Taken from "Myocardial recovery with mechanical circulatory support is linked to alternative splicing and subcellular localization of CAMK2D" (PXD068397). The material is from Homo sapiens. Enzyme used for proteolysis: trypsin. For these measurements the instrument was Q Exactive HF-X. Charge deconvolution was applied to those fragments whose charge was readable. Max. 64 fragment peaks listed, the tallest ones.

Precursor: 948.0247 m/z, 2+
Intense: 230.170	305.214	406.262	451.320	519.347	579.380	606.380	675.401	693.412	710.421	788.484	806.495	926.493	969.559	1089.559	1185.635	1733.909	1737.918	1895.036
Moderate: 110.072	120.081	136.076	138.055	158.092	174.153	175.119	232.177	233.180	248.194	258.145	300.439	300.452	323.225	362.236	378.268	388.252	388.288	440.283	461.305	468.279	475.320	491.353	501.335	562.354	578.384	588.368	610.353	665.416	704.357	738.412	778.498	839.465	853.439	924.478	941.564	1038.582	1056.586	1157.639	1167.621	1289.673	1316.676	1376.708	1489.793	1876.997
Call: [TMTpro]-TLSSLYSEMQK[TMTpro]
Certainty: 99%
PTMs: a TMTpro tag on the N-terminus and a TMTpro tag on K11
Matched intensity: 69%
Neutral mass: 1894.035 Da
Annotation: 136.08 (Imm-Y), 305.21 (tag ion), 378.27 (a(1)+), 406.26 (b(1)+), 451.32 (y(1)+), 491.35 (a(2)+), 501.34 (b(2)-H2O+), 519.35 (b(2)+), 562.35 (y(2)-NH3+), 578.38 (a(3)+), 579.38 (y(2)+), 588.37 (b(3)-H2O+), 606.38 (b(3)+), 665.42 (a(4)+), 675.40 (b(4)-H2O+), 693.41 (b(4)+), 710.42 (y(3)+), 778.50 (a(5)+), 788.48 (b(5)-H2O+), 806.50 (b(5)+), 839.47 (y(4)+), 926.49 (y(5)+), 941.56 (a(6)+), 969.56 (b(6)+), 1038.58 (b(7)-H2O+), 1056.59 (b(7)+), 1089.56 (y(6)+), 1157.64 (a(8)+), 1167.62 (b(8)-H2O+), 1185.64 (b(8)+), 1289.67 (y(8)+), 1316.68 (b(9)+), 1376.71 (y(9)+), 1489.79 (y(10)+), 1895.04 (parent+)